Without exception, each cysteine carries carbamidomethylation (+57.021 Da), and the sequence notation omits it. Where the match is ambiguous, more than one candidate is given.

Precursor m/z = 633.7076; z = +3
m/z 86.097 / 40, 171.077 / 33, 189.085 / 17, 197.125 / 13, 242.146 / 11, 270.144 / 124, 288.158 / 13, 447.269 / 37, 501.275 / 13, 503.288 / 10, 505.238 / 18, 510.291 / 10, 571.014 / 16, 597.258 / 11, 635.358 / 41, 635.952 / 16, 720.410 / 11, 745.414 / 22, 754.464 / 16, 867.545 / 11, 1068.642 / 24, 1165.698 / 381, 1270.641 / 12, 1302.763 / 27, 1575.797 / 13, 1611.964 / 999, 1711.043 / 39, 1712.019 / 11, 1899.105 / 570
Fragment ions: 745.414 y6 | 1068.642 y9 +PLL | 1165.698 y10 +P | 1302.763 y11 +H | 1611.964 y14 +PVI | 1711.043 y15 +V | 571.014 y15(3+) | 189.085 b2 +ST | 288.158 b3 +V | 171.077 b2-H2O | 270.144 b3-H2O | 1899.105 precursor | 447.269 int(PVIH) | 86.097 imm L/I
Ranked matches:
* STVPVIHPPLLLADWLK, probability 90%
Mods: none; Molecular formula: C92H147N21O22; Theoretical neutral mass: 1898.1030 Da; Mass error: -1.0 ppm; Explained intensity: 92%; Cleavages seen: 6 of 16; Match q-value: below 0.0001; Precursor neutral mass: 1898.101 Da; Order taken from the database: S1-T2, P4-I6, P9-L11, L12-K17

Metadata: The specimen is from Pseudomonas fluorescens. Sample conditions: material: cells; medium: BHI broth; time: 24 h growth; extract: whole-cell lysate, tryptic digest. The digest was prepared with trypsin. Instrument: TripleTOF 6600.